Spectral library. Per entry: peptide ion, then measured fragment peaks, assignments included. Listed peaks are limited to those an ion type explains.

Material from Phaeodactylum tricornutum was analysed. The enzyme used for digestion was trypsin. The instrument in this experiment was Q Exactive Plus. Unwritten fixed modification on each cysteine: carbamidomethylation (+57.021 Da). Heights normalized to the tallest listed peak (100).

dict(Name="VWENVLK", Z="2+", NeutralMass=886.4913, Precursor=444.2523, productMz=[72.081, 84.045, 84.081, 86.097, 87.056, 102.055, 129.102, 130.086, 147.113, 159.091, 186.123, 214.117, 244.092, 258.160, 260.196, 286.154, 316.128, 325.150, 343.160, 386.205, 430.171, 473.308, 501.242, 529.239, 584.339, 602.349, 788.426], y=[100, 4, 9, 93, 3, 4, 14, 6, 13, 13, 3, 3, 9, 10, 13, 5, 5, 3, 12, 5, 7, 5, 3, 4, 3, 13, 9], assignment=["imm V", "imm E-H2O", "imm K-NH3", "imm L/I", "imm N", "imm E", "y1-H2O", "y1-NH3", "y1", "imm W", "internal NV-CO", "internal NV", "internal EN", "a2", "y2", "b2", "internal WE", "internal ENV-H2O", "internal ENV", "y6-NH3++", "internal WEN", "y4", "a4", "b4", "y5-H2O", "y5", "y6"])
Assignment confidence: high

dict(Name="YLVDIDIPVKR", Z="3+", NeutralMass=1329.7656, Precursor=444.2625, productMz=[136.075, 169.133, 175.118, 185.164, 187.107, 197.127, 201.122, 213.158, 215.101, 229.117, 249.158, 250.169, 277.153, 286.187, 303.213, 306.711, 325.221, 328.185, 344.143, 402.281, 420.768, 478.280, 482.307, 499.333, 527.811, 612.416, 727.442, 840.526, 955.552], y=[100, 2, 17, 10, 7, 3, 19, 4, 12, 9, 41, 11, 10, 2, 4, 5, 2, 6, 12, 3, 2, 4, 3, 50, 2, 21, 20, 6, 11], assignment=["imm Y", "internal PV-CO", "y1", "internal LV-CO", "internal VD-CO", "internal PV", "internal DI-CO", "internal LV", "internal VD", "internal DI", "a2", "y4++", "b2", "y2-NH3", "y2", "y5++", "internal PVK", "internal LVD", "internal DID", "y3", "y7++", "y8++", "y4-NH3", "y4", "y9++", "y5", "y6", "y7", "y8"])
Assignment confidence: high